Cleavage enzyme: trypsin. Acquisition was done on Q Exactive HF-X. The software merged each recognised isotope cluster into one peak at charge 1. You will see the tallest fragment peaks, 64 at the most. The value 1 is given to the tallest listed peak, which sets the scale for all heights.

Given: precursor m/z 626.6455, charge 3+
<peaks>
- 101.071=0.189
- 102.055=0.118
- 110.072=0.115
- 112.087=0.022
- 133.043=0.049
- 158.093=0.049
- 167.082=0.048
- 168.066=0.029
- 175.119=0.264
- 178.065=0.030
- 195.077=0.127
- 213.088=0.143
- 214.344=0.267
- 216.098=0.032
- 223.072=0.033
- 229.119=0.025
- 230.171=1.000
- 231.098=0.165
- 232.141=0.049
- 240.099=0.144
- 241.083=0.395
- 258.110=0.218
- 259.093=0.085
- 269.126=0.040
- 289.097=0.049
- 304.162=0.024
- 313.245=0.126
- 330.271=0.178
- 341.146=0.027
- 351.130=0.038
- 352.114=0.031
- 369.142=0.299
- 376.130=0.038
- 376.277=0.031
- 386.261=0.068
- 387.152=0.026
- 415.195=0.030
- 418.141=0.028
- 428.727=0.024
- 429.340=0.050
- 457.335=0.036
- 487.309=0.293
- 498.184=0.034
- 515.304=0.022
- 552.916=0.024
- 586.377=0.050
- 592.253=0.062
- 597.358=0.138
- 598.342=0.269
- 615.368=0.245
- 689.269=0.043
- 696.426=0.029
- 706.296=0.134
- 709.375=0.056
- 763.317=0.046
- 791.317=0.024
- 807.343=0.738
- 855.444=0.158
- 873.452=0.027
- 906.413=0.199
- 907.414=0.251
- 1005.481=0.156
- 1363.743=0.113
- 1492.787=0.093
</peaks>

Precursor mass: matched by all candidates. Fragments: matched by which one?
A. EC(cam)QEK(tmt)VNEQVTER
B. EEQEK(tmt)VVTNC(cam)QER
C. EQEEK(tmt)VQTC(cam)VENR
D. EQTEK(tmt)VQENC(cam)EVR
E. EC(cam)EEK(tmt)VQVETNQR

B fits best. Per candidate, the matched b and y ions number 3 for A, 10 for B, 6 for C, 2 for D and 1 for E.

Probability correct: 99%
Fragment matches: 101.07: imm. Q; 102.06: a1; 112.09: imm. R-NH3; 133.04: imm. C(cam); 158.09: y1-NH3; 175.12: y1; 230.17: tag ion; 231.10: a2; 241.08: b2-H2O; 259.09: b2; 304.16: y2; 369.14: b3-H2O; 376.13: TNC(cam) internal; 387.15: b3; 415.20: y3-NH3; 418.14: C(cam)QE internal; 498.18: b4-H2O; 586.38: EK(tmt)V internal; 592.25: y4; 597.36: QEK(tmt)-H2O internal; 615.37: QEK(tmt) internal; 689.27: y5-NH3; 706.30: y5; 807.34: y6; 855.44: b5-H2O; 873.45: b5; 906.41: y7; 1005.48: y8